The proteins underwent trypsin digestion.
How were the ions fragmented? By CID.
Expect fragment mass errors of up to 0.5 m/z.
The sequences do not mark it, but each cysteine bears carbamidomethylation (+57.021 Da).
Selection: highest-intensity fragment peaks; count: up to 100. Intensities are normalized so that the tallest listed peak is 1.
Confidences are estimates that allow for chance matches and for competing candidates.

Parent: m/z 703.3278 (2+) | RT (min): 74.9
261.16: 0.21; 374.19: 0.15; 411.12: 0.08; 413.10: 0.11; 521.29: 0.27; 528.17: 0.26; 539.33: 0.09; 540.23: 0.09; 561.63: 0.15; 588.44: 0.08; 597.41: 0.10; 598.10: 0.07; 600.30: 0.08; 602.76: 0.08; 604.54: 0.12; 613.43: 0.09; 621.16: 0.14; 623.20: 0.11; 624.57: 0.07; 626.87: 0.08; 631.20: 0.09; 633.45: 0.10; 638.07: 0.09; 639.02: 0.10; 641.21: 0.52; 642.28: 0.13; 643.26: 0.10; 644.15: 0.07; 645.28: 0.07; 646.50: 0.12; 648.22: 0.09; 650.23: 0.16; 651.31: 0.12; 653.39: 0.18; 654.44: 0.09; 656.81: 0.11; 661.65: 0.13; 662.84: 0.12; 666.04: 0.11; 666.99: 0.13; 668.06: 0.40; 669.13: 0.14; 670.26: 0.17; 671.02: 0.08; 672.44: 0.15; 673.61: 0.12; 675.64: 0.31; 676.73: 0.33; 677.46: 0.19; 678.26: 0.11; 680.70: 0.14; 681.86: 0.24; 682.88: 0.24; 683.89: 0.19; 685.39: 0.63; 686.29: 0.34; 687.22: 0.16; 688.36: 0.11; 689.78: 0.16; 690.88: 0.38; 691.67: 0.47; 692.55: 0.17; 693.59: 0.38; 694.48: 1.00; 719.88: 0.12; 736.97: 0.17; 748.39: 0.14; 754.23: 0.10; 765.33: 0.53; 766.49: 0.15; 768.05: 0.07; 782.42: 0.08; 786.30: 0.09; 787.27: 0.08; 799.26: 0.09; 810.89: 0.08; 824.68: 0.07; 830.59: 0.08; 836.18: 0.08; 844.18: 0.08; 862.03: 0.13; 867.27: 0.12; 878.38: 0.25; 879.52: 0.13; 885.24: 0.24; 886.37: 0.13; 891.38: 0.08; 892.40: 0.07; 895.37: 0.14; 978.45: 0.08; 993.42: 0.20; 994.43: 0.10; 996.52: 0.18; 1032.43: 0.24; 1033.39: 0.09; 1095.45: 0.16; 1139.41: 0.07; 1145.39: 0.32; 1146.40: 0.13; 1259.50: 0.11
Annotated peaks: parent-18^2+ at 694.48, y6 at 765.33, b6 at 641.21, b10 at 1145.39, y4 at 521.29, b5 at 528.17, y7 at 878.38, b9 at 1032.43, b8 at 885.24, y2 at 261.16, y8 at 993.42, y5 at 650.23, y3 at 374.19, y6 M+1 at 766.49, b8 M+1 at 886.37, b10 M+1 at 1146.40, b6 M+1 at 642.28, y7 M+1 at 879.52, b8-18 at 867.27, b11 at 1259.50, b6-18 at 623.20, b4 at 413.10, y8 M+1 at 994.43, y10^2+ at 597.41, b9 M+1 at 1033.39, y10-18^2+ at 588.44
Peptide call: [Gln->pyro-Glu]-QTAEDLDEFLNK 99%
Elemental formula: C61H92N14O24; Monoisotopic mass: 1404.6409 Da; Intensity explained: 35%; Order taken from the database: Q1-T2, A3-E4